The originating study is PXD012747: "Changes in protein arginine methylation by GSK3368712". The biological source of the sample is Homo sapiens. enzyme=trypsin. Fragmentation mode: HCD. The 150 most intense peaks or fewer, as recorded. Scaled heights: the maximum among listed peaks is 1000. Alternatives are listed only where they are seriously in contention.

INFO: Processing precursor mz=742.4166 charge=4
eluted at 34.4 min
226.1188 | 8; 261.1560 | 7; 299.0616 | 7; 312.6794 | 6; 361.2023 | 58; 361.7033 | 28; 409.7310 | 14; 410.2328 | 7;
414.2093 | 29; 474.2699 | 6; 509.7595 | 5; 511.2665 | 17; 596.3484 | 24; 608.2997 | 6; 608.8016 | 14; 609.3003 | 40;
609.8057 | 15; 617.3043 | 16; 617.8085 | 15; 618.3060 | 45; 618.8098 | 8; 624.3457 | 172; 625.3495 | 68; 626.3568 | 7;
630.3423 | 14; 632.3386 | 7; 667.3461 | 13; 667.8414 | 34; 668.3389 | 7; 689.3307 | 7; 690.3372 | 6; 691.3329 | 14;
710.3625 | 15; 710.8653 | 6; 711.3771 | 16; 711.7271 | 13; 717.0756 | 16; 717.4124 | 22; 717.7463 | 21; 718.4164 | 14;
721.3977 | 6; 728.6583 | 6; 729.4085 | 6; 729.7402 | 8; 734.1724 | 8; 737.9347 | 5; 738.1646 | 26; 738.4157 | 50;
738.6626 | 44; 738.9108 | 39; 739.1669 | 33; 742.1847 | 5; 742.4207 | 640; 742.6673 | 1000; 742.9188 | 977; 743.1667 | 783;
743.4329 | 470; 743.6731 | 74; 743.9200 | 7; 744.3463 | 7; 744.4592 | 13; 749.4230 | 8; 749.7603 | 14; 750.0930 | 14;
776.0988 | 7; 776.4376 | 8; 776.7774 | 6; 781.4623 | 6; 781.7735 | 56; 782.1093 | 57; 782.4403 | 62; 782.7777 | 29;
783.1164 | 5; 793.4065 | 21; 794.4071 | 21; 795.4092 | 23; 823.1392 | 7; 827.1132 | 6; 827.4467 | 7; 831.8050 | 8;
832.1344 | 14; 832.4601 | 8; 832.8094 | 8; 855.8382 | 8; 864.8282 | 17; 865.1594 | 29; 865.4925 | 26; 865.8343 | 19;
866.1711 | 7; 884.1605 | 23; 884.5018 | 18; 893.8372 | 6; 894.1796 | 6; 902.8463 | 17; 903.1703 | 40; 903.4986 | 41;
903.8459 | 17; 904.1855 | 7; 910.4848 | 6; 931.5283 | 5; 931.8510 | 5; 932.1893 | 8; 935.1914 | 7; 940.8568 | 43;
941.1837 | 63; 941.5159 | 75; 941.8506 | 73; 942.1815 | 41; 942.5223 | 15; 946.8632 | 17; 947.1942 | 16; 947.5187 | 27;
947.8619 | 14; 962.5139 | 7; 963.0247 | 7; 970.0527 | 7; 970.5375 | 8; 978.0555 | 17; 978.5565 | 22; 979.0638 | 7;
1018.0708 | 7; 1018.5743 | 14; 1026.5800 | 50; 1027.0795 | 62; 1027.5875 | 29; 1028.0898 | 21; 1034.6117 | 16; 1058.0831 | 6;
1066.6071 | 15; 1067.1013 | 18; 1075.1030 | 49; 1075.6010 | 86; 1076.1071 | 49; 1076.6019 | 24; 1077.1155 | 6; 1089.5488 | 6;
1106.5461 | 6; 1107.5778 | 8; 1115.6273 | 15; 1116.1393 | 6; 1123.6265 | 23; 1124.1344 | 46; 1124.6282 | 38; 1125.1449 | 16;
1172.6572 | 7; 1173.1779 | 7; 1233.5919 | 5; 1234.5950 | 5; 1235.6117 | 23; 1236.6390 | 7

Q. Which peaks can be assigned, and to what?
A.
y2 261.1560
b5^2 312.6794
b6^2 361.2023
b6^2 isotope 361.7033
b7^2 409.7310
b7^2 isotope 410.2328
b3 414.2093
y5 474.2699
b4 511.2665
b5 624.3457
b5 isotope 625.3495
b5 2nd isotope 626.3568
y21^3 717.0756
y21^3 isotope 717.4124
y21^3 2nd isotope 717.7463
b6 721.3977
b20^3 729.4085
b20^3 isotope 729.7402
precursor-NH3^4 738.1646
precursor-NH3^4 isotope 738.4157
precursor-NH3^4 2nd isotope 738.6626
precursor-NH3^4 3rd isotope 738.9108
precursor^4 742.4207
precursor^4 isotope 742.6673
precursor^4 2nd isotope 742.9188
precursor^4 3rd isotope 743.1667
y22^3 749.4230
y22^3 isotope 749.7603
y22^3 2nd isotope 750.0930
y8 781.4623
y23^3 781.7735
y23^3 isotope 782.1093
y23^3 2nd isotope 782.4403
y23^3 3rd isotope 782.7777
b23^3 831.8050
b23^3 isotope 832.1344
b24^3 864.8282
b24^3 isotope 865.1594
b24^3 2nd isotope 865.4925
b24^3 3rd isotope 865.8343
b26^3 902.8463
b17^2 910.4848
b27^3 940.8568
b27^3 isotope 941.1837
b27^3 2nd isotope 941.5159
b27^3 3rd isotope 941.8506
y19^2 978.0555
y19^2 isotope 978.5565
y19^2 2nd isotope 979.0638
y20-NH3^2 1018.0708
y20-NH3^2 isotope 1018.5743
y20^2 1026.5800
y20^2 isotope 1027.0795
y20^2 2nd isotope 1027.5875
y20^2 3rd isotope 1028.0898
y10 1034.6117
y21-NH3^2 1066.6071
y21-NH3^2 isotope 1067.1013
y21^2 1075.1030
y21^2 isotope 1075.6010
y21^2 2nd isotope 1076.1071
y21^2 3rd isotope 1076.6019
y22^2 1123.6265
y22^2 isotope 1124.1344
y22^2 2nd isotope 1124.6282

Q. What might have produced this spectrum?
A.
1) RQEPLPPPPPPSR[Methyl]GGNQLPRPPIVGGNK (high)

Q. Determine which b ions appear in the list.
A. b3, b4, b5, b6, b7, b17, b20, b23, b24, b26 and b27.

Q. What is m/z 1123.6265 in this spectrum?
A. Peak m/z 1123.6265 -> y22^2: the last 22 residues (PPPPPSRGGNQLPRPPIVGGNK), charge 2+.

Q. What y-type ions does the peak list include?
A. y2, y5, y8, y10, y19, y20, y21, y22 and y23.

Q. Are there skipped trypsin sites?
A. 1, C-terminal to R1.